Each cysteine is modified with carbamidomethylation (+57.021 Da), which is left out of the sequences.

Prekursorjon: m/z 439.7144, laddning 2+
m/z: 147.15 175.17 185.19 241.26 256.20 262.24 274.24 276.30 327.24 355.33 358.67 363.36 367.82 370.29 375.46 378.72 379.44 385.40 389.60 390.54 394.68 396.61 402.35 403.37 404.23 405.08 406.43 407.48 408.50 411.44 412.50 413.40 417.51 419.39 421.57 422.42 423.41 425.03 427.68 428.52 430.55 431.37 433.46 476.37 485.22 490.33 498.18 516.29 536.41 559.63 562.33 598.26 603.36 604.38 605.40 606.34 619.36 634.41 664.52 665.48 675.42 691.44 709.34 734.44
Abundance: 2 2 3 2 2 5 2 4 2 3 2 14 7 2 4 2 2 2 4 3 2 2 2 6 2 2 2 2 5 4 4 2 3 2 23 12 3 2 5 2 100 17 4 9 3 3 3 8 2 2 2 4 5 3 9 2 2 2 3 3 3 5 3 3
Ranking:
1. GSEELSTR, probability 0.99
Monoisotopic mass: 877.4141 Da
Intensity explained: 48%
Cleavages seen: 6 of 7
Interpreted peaks: 175.17 y1, 256.20 b3-H2O, 274.24 b3, 276.30 y2, 363.36 y3, 403.37 b4, 404.23 b4 iso1, 430.55 p-H2O^2, 476.37 y4, 516.29 b5, 603.36 b6, 605.40 y5, 606.34 y5 iso1, 734.44 y6

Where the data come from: Sample from Magallana gigas. Sample details: material: gill mitochondria; extract: phosphoprotein-enriched mitochondrial proteins. Peptides were generated by digestion with trypsin. Fragment tolerance: 0.5 m/z.